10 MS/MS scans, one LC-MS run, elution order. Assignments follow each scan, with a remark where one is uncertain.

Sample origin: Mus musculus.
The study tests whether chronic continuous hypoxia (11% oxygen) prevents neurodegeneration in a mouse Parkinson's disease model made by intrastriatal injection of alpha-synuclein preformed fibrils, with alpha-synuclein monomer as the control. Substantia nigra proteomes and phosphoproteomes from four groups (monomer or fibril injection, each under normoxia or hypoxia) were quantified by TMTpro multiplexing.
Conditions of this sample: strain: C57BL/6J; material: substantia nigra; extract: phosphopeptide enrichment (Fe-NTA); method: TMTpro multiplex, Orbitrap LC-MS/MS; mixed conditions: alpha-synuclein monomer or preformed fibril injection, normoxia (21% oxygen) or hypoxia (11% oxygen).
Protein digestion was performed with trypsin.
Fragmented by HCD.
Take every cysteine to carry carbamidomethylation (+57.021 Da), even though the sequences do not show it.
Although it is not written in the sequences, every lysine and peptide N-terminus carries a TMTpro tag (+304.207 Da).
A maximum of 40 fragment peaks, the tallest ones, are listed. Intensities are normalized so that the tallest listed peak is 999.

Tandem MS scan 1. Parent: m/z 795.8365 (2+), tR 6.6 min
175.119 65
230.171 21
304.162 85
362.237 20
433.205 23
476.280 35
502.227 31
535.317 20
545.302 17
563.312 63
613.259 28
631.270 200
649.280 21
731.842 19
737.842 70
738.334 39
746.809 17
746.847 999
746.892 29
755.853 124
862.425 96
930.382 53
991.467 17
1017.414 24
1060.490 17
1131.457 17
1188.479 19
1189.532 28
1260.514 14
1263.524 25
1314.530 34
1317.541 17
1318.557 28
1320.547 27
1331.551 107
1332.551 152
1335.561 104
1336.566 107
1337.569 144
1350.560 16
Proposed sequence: GNSPSDES[Phospho]EER (almost certain)
Theoretical neutral mass: 1589.6531 Da
Stretches of unproven order: P4-D6
Peak identities:
175.119 65 y(1)
230.171 21 ?
304.162 85 y(2)
362.237 20 b(1)
433.205 23 y(3)
476.280 35 b(2)
502.227 31 y(4)-H3PO4
535.317 20 a(3)
545.302 17 b(3)-H2O
563.312 63 b(3)
613.259 28 ?
631.270 200 y(5)-H3PO4
649.280 21 ?
731.842 19 ?
737.842 70 ?
738.334 39 ?
746.809 17 ?
746.847 999 p-H3PO4++
746.892 29 ?
755.853 124 ?
862.425 96 b(6)
930.382 53 y(8)-H3PO4
991.467 17 b(7)
1017.414 24 y(9)-H3PO4
1060.490 17 b(8)-H3PO4
1131.457 17 y(10)-H3PO4
1188.479 19 ?
1189.532 28 b(9)-H3PO4
1260.514 14 ?
1263.524 25 ?
1314.530 34 ?
1317.541 17 ?
1318.557 28 ?
1320.547 27 ?
1331.551 107 ?
1332.551 152 ?
1335.561 104 ?
1336.566 107 ?
1337.569 144 ?
1350.560 16 ?

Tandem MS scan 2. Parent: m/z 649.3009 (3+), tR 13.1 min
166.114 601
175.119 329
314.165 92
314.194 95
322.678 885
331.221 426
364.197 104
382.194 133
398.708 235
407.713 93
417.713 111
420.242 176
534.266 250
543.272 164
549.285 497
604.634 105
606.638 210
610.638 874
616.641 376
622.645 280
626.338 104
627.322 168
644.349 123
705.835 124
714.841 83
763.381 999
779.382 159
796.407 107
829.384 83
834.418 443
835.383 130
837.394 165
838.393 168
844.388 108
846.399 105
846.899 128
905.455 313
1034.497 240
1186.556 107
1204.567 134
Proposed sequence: DEVDAAEST[Phospho]PTDRR (almost certain)
Theoretical neutral mass: 1944.8751 Da
Stretches of unproven order: V3-D4, S8-T9, P10-D12
Peak identities:
166.114 601 y(2)++
175.119 329 y(1)
314.165 92 y(5)-NH3++
314.194 95 y(2)-NH3
322.678 885 y(5)++
331.221 426 y(2)
364.197 104 y(6)-H3PO4++
382.194 133 ?
398.708 235 ?
407.713 93 y(7)-H3PO4++
417.713 111 ?
420.242 176 b(1)
534.266 250 ?
543.272 164 y(10)-H3PO4++
549.285 497 b(2)
604.634 105 ?
606.638 210 ?
610.638 874 ?
616.641 376 p-H3PO4+++
622.645 280 ?
626.338 104 y(5)-H2O
627.322 168 y(5)-NH3
644.349 123 y(5)
705.835 124 ?
714.841 83 y(13)-H3PO4++
763.381 999 b(4)
779.382 159 ?
796.407 107 ?
829.384 83 ?
834.418 443 b(5)
835.383 130 ?
837.394 165 ?
838.393 168 ?
844.388 108 ?
846.399 105 ?
846.899 128 ?
905.455 313 b(6)
1034.497 240 b(7)
1186.556 107 ?
1204.567 134 b(9)-H3PO4

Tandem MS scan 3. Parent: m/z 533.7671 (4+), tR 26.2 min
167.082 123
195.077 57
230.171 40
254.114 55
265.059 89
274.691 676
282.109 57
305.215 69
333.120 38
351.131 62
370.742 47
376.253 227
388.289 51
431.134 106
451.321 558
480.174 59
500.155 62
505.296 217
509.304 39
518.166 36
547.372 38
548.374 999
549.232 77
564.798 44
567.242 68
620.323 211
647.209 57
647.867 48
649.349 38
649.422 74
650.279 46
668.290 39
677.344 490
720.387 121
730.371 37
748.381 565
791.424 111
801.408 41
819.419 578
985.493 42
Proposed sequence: AEDGAAPS[Phospho]PSSETPK (more likely than not) / AEDGAAPSPSS[Phospho]ETPK (less likely) / AEDGAAPSPS[Phospho]SETPK (less likely)
Peak identities (top candidate):
167.082 123 ?
195.077 57 ?
230.171 40 ?
254.114 55 ?
265.059 89 int PS[Phospho]
274.691 676 y(2)++
282.109 57 ?
305.215 69 intact tag
333.120 38 ?
351.131 62 ?
370.742 47 ?
376.253 227 b(1)
388.289 51 ?
431.134 106 ?
451.321 558 y(1)
480.174 59 ?
500.155 62 ?
505.296 217 b(2)
509.304 39 ?
518.166 36 ?
547.372 38 ?
548.374 999 y(2)
549.232 77 ?
564.798 44 ?
567.242 68 ?
620.323 211 b(3)
647.209 57 ?
647.867 48 ?
649.349 38 a(4)
649.422 74 y(3)
650.279 46 ?
668.290 39 ?
677.344 490 b(4)
720.387 121 a(5)
730.371 37 b(5)-H2O
748.381 565 b(5)
791.424 111 a(6)
801.408 41 b(6)-H2O
819.419 578 b(6)
985.493 42 b(8)-H3PO4

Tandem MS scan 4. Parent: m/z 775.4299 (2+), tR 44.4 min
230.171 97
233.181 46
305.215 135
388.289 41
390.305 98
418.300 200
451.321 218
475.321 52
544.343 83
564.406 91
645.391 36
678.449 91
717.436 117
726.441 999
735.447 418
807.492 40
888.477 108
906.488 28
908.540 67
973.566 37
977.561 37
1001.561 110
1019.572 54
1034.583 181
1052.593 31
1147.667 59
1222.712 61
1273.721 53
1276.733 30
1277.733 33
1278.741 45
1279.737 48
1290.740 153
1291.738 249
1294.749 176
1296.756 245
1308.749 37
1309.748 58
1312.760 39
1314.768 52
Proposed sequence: IGS[Phospho]TENLK (almost certain)
Theoretical neutral mass: 1548.8410 Da
Stretches of unproven order: none
Peak identities:
230.171 97 ?
233.181 46 ?
305.215 135 intact tag
388.289 41 ?
390.305 98 a(1)
418.300 200 b(1)
451.321 218 y(1)
475.321 52 b(2)
544.343 83 b(3)-H3PO4
564.406 91 y(2)
645.391 36 b(4)-H3PO4
678.449 91 y(3)
717.436 117 ?
726.441 999 p-H3PO4++
735.447 418 ?
807.492 40 y(4)
888.477 108 b(6)-H3PO4
906.488 28 ?
908.540 67 y(5)
973.566 37 ?
977.561 37 y(6)-H3PO4
1001.561 110 b(7)-H3PO4
1019.572 54 ?
1034.583 181 y(7)-H3PO4
1052.593 31 ?
1147.667 59 ?
1222.712 61 ?
1273.721 53 ?
1276.733 30 ?
1277.733 33 ?
1278.741 45 ?
1279.737 48 ?
1290.740 153 ?
1291.738 249 ?
1294.749 176 ?
1296.756 245 ?
1308.749 37 ?
1309.748 58 ?
1312.760 39 ?
1314.768 52 ?

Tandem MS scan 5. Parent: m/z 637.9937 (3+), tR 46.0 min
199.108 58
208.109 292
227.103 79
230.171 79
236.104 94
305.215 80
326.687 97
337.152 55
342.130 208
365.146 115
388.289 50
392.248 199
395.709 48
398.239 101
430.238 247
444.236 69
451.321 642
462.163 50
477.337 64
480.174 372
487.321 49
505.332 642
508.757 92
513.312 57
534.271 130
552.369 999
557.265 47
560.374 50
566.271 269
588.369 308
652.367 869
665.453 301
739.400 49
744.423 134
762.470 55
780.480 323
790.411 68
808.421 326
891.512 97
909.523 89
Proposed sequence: SLM[Oxidation]SS[Phospho]PEDLTK (almost certain)
Theoretical neutral mass: 1910.9557 Da
Stretches of unproven order: S5-P6
Peak identities:
199.108 58 int PE-CO
208.109 292 ?
227.103 79 int PE
230.171 79 ?
236.104 94 ?
305.215 80 intact tag
326.687 97 ?
337.152 55 ?
342.130 208 int PED
365.146 115 ?
388.289 50 ?
392.248 199 b(1)
395.709 48 ?
398.239 101 ?
430.238 247 ?
444.236 69 ?
451.321 642 y(1)
462.163 50 ?
477.337 64 a(2)
480.174 372 ?
487.321 49 b(2)-H2O
505.332 642 b(2)
508.757 92 ?
513.312 57 ?
534.271 130 ?
552.369 999 y(2)
557.265 47 ?
560.374 50 ?
566.271 269 ?
588.369 308 b(3)-CH4SO
652.367 869 b(3)
665.453 301 y(3)
739.400 49 b(4)
744.423 134 ?
762.470 55 y(4)-H2O
780.480 323 y(4)
790.411 68 ?
808.421 326 b(5)-H3PO4
891.512 97 y(5)-H2O
909.523 89 y(5)

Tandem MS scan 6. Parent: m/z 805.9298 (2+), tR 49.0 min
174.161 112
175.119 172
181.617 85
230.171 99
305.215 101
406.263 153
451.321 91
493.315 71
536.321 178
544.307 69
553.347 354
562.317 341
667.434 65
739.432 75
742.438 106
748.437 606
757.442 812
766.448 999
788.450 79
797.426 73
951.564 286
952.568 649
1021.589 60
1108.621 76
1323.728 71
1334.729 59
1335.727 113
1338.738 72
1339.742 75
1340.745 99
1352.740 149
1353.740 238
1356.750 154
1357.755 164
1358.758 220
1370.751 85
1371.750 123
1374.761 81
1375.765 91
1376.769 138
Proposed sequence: TSS[Phospho]PTSLPPLAR (more likely than not) / TS[Phospho]SPTSLPPLAR (less likely)
Peak identities (top candidate):
174.161 112 ?
175.119 172 y(1)
181.617 85 ?
230.171 99 ?
305.215 101 intact tag
406.263 153 b(1)
451.321 91 ?
493.315 71 ?
536.321 178 y(5)-NH3
544.307 69 ?
553.347 354 y(5)
562.317 341 b(3)-H3PO4
667.434 65 ?
739.432 75 ?
742.438 106 ?
748.437 606 ?
757.442 812 ?
766.448 999 ?
788.450 79 ?
797.426 73 p-NH3++
951.564 286 y(9)
952.568 649 ?
1021.589 60 ?
1108.621 76 ?
1323.728 71 ?
1334.729 59 ?
1335.727 113 ?
1338.738 72 b(11)-H3PO4
1339.742 75 b(11)-H3PO4 isotope
1340.745 99 b(11)-H3PO4 2nd isotope
1352.740 149 ?
1353.740 238 ?
1356.750 154 ?
1357.755 164 ?
1358.758 220 ?
1370.751 85 ?
1371.750 123 ?
1374.761 81 ?
1375.765 91 ?
1376.769 138 ?

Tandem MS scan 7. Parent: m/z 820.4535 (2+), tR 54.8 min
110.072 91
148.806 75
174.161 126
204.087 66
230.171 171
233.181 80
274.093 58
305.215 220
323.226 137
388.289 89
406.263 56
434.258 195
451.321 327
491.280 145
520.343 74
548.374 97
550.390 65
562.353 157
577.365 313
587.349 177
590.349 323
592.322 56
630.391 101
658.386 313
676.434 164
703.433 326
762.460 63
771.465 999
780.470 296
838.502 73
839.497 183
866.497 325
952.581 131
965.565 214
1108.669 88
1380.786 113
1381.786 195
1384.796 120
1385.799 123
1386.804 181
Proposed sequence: EGVLYVGS[Phospho]K (almost certain)
Theoretical neutral mass: 1638.8879 Da
Stretches of unproven order: G7-S8
Peak identities:
110.072 91 ?
148.806 75 ?
174.161 126 ?
204.087 66 ?
230.171 171 ?
233.181 80 ?
274.093 58 ?
305.215 220 intact tag
323.226 137 ?
388.289 89 ?
406.263 56 a(1)
434.258 195 b(1)
451.321 327 y(1)
491.280 145 b(2)
520.343 74 y(2)-H3PO4
548.374 97 ?
550.390 65 ?
562.353 157 a(3)
577.365 313 y(3)-H3PO4
587.349 177 ?
590.349 323 b(3)
592.322 56 ?
630.391 101 ?
658.386 313 ?
676.434 164 y(4)-H3PO4
703.433 326 b(4)
762.460 63 ?
771.465 999 p-H3PO4++
780.470 296 ?
838.502 73 a(5)
839.497 183 y(5)-H3PO4
866.497 325 b(5)
952.581 131 y(6)-H3PO4
965.565 214 b(6)
1108.669 88 y(8)-H3PO4
1380.786 113 ?
1381.786 195 ?
1384.796 120 ?
1385.799 123 ?
1386.804 181 ?

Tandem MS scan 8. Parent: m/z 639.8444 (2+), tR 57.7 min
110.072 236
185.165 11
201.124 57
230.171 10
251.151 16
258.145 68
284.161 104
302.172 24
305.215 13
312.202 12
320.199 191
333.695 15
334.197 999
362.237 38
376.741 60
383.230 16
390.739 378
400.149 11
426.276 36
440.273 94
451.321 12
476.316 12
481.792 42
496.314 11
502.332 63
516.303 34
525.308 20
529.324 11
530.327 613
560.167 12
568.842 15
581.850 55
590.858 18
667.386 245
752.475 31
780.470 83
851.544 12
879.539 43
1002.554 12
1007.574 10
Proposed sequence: GPAHLVTS[Phospho]L (more likely than not) / GPAHLVT[Phospho]SL (less likely)
Peak identities (top candidate):
110.072 236 imm H
185.165 11 ?
201.124 57 y(2)-H3PO4
230.171 10 ?
251.151 16 int HL
258.145 68 ?
284.161 104 ?
302.172 24 y(3)-H3PO4
305.215 13 intact tag
312.202 12 ?
320.199 191 ?
333.695 15 ?
334.197 999 b(4)++
362.237 38 b(1)
376.741 60 ?
383.230 16 ?
390.739 378 b(5)++
400.149 11 y(3)
426.276 36 ?
440.273 94 b(6)++
451.321 12 ?
476.316 12 ?
481.792 42 b(7)-H2O++
496.314 11 ?
502.332 63 a(3)
516.303 34 ?
525.308 20 b(8)-H3PO4++
529.324 11 ?
530.327 613 b(3)
560.167 12 ?
568.842 15 ?
581.850 55 ?
590.858 18 p-H3PO4++
667.386 245 b(4)
752.475 31 a(5)
780.470 83 b(5)
851.544 12 a(6)
879.539 43 b(6)
1002.554 12 ?
1007.574 10 ?

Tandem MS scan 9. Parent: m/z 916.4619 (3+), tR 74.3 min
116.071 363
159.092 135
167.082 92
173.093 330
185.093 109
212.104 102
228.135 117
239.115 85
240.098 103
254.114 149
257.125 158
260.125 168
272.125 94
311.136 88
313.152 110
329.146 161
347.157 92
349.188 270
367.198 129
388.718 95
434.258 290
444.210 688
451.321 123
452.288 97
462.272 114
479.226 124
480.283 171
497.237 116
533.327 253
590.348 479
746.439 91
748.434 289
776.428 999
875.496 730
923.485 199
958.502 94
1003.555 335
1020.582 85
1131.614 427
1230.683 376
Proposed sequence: EVGWVQQVPNTTT[Phospho]PPATLPSSGP (more likely than not) / EVGWVQQVPNT[Phospho]TTPPATLPSSGP (less likely) / EVGWVQQVPNTT[Phospho]TPPATLPSSGP (less likely)
Peak identities (top candidate):
116.071 363 y(1)
159.092 135 imm W
167.082 92 int PS-H2O
173.093 330 y(2)
185.093 109 int PS
212.104 102 int PN
228.135 117 int VQ
239.115 85 ?
240.098 103 ?
254.114 149 int PSS-H2O
257.125 158 int QQ
260.125 168 y(3)
272.125 94 int PSS
311.136 88 ?
313.152 110 int PNT
329.146 161 y(4)-H2O
347.157 92 y(4)
349.188 270 ?
367.198 129 int PPAT
388.718 95 ?
434.258 290 b(1)
444.210 688 y(5)
451.321 123 ?
452.288 97 ?
462.272 114 ?
479.226 124 ?
480.283 171 int PPATL
497.237 116 ?
533.327 253 b(2)
590.348 479 b(3)
746.439 91 ?
748.434 289 a(4)
776.428 999 b(4)
875.496 730 b(5)
923.485 199 y(10)
958.502 94 ?
1003.555 335 b(6)
1020.582 85 ?
1131.614 427 b(7)
1230.683 376 b(8)

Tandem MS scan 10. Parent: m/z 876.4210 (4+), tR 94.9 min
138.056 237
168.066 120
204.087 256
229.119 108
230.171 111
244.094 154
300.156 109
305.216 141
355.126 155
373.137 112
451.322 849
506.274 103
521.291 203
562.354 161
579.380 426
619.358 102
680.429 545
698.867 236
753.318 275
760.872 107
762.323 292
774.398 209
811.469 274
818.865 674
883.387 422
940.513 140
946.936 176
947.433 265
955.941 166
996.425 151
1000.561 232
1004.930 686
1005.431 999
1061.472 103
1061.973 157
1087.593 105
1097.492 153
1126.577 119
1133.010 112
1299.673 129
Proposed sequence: SEPSS[Phospho]PDHGSSAIEQDLAALDAEMTQK (more likely than not) / SEPS[Phospho]SPDHGSSAIEQDLAALDAEMTQK (less likely)
Peak identities (top candidate):
138.056 237 ?
168.066 120 ?
204.087 256 ?
229.119 108 int DL
230.171 111 ?
244.094 154 int QD
300.156 109 int DLA
305.216 141 intact tag
355.126 155 int EQD-H2O
373.137 112 int EQD
451.322 849 y(1)
506.274 103 y(6)++
521.291 203 b(2)
562.354 161 y(2)-NH3
579.380 426 y(2)
619.358 102 ?
680.429 545 y(3)
698.867 236 ?
753.318 275 b(12)-H2O++
760.872 107 ?
762.323 292 b(12)++
774.398 209 b(5)-H3PO4
811.469 274 y(4)
818.865 674 b(13)++
883.387 422 b(14)++
940.513 140 y(5)
946.936 176 ?
947.433 265 ?
955.941 166 b(16)-H3PO4++
996.425 151 b(16)-NH3++
1000.561 232 ?
1004.930 686 b(16)++
1005.431 999 b(16)++ isotope
1061.472 103 b(17)++
1061.973 157 b(17)++ isotope
1087.593 105 ?
1097.492 153 ?
1126.577 119 y(7)
1133.010 112 ?
1299.673 129 ?